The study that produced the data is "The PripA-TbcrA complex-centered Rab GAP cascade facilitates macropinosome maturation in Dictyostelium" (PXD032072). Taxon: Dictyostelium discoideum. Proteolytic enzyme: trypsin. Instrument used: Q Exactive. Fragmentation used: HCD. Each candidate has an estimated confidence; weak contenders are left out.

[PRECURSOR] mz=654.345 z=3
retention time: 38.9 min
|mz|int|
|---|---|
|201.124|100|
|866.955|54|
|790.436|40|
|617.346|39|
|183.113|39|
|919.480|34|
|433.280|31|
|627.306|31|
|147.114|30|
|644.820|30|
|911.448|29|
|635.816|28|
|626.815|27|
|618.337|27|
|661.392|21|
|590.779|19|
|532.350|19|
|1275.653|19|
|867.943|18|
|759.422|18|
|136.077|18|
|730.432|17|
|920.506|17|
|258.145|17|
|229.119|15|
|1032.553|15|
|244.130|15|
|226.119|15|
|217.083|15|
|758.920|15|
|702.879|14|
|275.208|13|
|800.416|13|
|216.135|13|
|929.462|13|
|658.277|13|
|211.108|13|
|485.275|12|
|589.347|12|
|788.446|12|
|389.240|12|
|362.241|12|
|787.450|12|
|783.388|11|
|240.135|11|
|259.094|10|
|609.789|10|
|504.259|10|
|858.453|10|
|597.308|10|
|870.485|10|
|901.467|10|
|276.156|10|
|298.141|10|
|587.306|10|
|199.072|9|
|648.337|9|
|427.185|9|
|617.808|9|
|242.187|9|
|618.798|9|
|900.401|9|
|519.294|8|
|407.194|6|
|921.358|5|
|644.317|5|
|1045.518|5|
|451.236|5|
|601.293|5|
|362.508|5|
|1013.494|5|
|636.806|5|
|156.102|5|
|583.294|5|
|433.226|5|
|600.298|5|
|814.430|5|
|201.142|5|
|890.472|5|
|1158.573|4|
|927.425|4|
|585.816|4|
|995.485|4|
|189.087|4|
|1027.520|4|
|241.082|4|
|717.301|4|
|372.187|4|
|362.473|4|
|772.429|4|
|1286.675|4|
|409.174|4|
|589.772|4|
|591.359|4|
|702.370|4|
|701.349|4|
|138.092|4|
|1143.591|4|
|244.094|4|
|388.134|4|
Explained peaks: y1 at 147.114 | internal SE-CO at 189.087 | internal SE-H2O at 199.072 | a2 at 201.124 | b2-H2O at 211.108 | internal SK at 216.135 | internal SE at 217.083 | b2 at 229.119 | internal VAS-H2O at 240.135 | internal EE-H2O at 241.082 | internal LK at 242.187 | internal DQ at 244.094 | internal KD at 244.130 | internal VAS at 258.145 | internal EE at 259.094 | y2 at 275.208 | b3-H2O at 298.141 | y3 at 362.241 | internal KDQ at 372.187 | internal EEE at 388.134 | b4-H2O at 427.185 | y4 at 433.280 | y8-H2O 2+ at 451.236 | internal LKDQ at 485.275 | y5 at 532.350 | precursor-H2O 3+ at 648.337 | y6 at 661.392 | y12 2+ at 702.370 | y13 2+ at 758.920 | y13 2+ iso1 at 759.422 | y7-H2O at 772.429 | b7-H2O at 783.388 | y7 at 790.436 | y14-H2O 2+ at 814.430 | y15-NH3 2+ at 858.453 | y15 2+ at 866.955 | y8-H2O at 901.467 | b8-H2O at 911.448 | y8 at 919.480 | b8 at 929.462 | y9 at 1032.553 | y10-NH3 at 1143.591 | y11 at 1275.653
First choice: EVSELKDQIEEEVASKK
Match confidence: almost certain, 99%
Other contenders: none
Modifications: none; Calculated mass: 1960.0001 Da; Explained intensity: 53%; Species: Dictyostelium discoideum; Order taken from the database: E1-V2, S3-E4, D7-Q8